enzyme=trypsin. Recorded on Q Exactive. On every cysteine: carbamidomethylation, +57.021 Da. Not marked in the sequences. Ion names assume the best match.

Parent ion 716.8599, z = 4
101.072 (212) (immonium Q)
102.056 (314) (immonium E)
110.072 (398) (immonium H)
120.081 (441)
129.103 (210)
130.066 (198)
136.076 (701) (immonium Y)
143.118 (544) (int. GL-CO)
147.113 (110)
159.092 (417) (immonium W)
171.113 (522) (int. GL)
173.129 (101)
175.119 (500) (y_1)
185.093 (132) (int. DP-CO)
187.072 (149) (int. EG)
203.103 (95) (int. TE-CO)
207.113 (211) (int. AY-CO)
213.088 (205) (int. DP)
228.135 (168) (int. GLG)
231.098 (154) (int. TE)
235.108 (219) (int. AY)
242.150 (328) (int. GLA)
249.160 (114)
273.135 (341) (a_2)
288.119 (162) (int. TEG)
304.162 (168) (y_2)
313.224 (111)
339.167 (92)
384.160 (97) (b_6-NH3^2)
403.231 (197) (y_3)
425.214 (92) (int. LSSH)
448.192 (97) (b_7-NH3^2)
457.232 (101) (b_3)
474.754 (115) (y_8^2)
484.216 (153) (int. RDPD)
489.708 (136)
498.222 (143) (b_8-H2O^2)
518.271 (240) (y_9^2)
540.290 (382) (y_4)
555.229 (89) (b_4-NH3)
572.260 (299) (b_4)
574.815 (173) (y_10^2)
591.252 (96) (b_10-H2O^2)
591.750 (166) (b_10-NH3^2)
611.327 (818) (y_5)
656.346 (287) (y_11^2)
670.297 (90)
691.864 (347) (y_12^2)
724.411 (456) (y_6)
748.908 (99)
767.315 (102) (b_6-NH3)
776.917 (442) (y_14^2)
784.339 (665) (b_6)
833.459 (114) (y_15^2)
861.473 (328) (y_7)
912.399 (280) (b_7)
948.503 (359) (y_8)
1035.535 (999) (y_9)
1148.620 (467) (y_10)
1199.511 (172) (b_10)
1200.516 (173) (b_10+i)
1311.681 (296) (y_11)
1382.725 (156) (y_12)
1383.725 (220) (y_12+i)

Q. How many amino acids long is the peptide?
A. It contains 25 residues.

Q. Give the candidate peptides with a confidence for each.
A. NWRDPDQTEGLGLAYLSSHIAHVER
ID confidence: 0.99

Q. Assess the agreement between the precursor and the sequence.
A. Taking 716.8573 as the calculated m/z, the error equals +3.6 ppm.

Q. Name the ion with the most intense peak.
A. m/z 1035.535, ion y_9, the last 9 residues (SSHIAHVER), charge 1+.

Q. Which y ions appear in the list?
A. y1, y2, y3, y4, y5, y6, y7, y8, y9, y10, y11, y12, y14 and y15.